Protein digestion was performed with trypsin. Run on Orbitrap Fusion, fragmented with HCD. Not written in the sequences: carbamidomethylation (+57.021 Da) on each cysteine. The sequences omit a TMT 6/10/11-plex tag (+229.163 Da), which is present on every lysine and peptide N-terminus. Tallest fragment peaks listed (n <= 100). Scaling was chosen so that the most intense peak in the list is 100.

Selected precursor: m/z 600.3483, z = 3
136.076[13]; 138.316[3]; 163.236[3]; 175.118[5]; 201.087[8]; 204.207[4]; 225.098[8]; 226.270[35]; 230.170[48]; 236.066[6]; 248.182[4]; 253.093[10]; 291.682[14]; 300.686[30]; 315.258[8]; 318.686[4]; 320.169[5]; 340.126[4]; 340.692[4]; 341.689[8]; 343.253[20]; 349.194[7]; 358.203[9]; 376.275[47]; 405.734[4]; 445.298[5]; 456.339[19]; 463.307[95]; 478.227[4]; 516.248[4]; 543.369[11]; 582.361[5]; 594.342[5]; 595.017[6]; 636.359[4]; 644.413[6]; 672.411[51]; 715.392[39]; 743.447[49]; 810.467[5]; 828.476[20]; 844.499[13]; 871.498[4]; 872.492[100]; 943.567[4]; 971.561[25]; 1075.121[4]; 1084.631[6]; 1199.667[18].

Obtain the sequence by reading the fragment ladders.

In neutral form, the 3+ precursor at m/z 600.3483 has a mass of 1798.023 Da.

The y ions, taken from the C-terminus, build up from water plus a proton (19.018):
y1 376.275: +357.257 = K(+229.16)
y2 463.307: +87.032 = S
y4 715.392: +252.085 = tentatively D + H, order unknown
y5 828.476: +113.084 = L/I
Step from the last y ion to MH+: 970.55 = a stretch that the mass alone does not identify

b ions read from the N-terminal end; the starting point is a proton (1.007):
b1 343.253: +342.246 = L/I with the terminal +229.16
b2 456.339: +113.086 = L/I
b3 543.369: +87.030 = S
b4 672.411: +129.042 = E
b5 743.447: +71.036 = A
b6 872.492: +129.045 = E
b7 971.561: +99.069 = V
b8 1084.631: +113.070 = L/I
b9 1199.667: +115.036 = D
Subtract the last b ion from the whole peptide (MH+, less water): 581.35 = a stretch that the mass alone does not identify

From b 1199.667, y 463.307 and the neutral mass: 137.06 = H

matched_peptide = LLSEAEVLDHSK; calculated_mass = 1798.024 Da. The masses do not tell L from I, so that choice is not read from the ladders.

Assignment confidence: 99%
Fragment matches: 872.49 = b6; 463.31 = y2; 672.41 = b4; 743.45 = b5; 230.17 = whole tag; 376.28 = y1; 715.39 = y4; 300.69 = y3++; 971.56 = b7; 828.48 = y5; 343.25 = b1; 456.34 = b2; 1199.67 = b9; 291.68 = y3-H2O++; 844.50 = a6; 543.37 = b3; 253.09 = internal DH; 358.20 = y4++; 225.10 = internal HS; 201.09 = internal EA; 315.26 = a1; 349.19 = y4-H2O++; 1084.63 = b8; 644.41 = a4; 810.47 = y5-H2O; 594.34 = prec-H2O+++; 582.36 = y3-H2O; 445.30 = y2-H2O; 943.57 = a7; 340.13 = internal DHS; 405.73 = y5-H2O++